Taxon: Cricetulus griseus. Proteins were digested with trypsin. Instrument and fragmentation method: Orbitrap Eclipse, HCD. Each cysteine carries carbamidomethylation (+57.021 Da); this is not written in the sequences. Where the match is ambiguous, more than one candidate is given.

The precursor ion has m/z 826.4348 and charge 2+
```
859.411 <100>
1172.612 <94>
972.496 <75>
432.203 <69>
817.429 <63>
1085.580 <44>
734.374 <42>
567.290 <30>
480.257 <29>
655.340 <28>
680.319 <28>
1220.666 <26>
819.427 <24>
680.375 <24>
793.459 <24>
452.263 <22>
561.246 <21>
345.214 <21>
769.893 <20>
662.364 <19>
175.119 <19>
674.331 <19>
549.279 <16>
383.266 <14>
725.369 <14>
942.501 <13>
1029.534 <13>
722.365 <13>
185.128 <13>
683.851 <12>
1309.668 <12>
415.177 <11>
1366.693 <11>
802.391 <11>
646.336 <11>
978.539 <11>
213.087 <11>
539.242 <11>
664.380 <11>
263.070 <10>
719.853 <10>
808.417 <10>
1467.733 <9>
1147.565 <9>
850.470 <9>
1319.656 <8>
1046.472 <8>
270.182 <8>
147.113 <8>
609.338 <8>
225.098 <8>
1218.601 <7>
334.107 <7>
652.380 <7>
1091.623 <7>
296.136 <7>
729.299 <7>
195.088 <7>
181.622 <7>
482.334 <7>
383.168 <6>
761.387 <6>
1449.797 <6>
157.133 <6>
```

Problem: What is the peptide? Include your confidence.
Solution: IATGHSIIGQLEPCR
Confidence in the match: 99%

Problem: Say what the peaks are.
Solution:
mz,ion
175.119,y(1)+
432.203,y(3)+
561.246,y(4)+
674.331,y(5)+
802.391,y(6)+
859.411,y(7)+
972.496,y(8)+
1085.580,y(9)+
1172.612,y(10)+
1309.668,y(11)+
655.340,y(11)++
1366.693,y(12)+
683.851,y(12)++
1467.733,y(13)+
734.374,y(13)++
769.893,y(14)++
185.128,b(2)+
480.257,b(5)+
567.290,b(6)+
680.375,b(7)+
793.459,b(8)+
978.539,b(10)+
1091.623,b(11)+
1220.666,b(12)+
415.177,y(3)-NH3+
646.336,y(11)-H2O++
725.369,y(13)-H2O++
549.279,b(6)-H2O+
662.364,b(7)-H2O+
157.133,a(2)+
452.263,a(5)+
652.380,a(7)+
817.429,prec-H2O++
195.088,internal GH
225.098,internal HS
296.136,internal TGH
383.168,internal TGHS

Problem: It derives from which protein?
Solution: Synaptophysin like 1 (A0A8C2MJ11), residues 180 to 194; it is shared, with other genes numbering 3.

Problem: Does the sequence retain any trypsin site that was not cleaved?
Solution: It has none.

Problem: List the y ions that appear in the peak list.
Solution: y1, y3, y4, y5, y6, y7, y8, y9, y10, y11, y12, y13 and y14.

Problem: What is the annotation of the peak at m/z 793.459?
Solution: The peak at m/z 793.459 belongs to b(8)+, i.e. the first 8 residues (IATGHSII), charge 1+.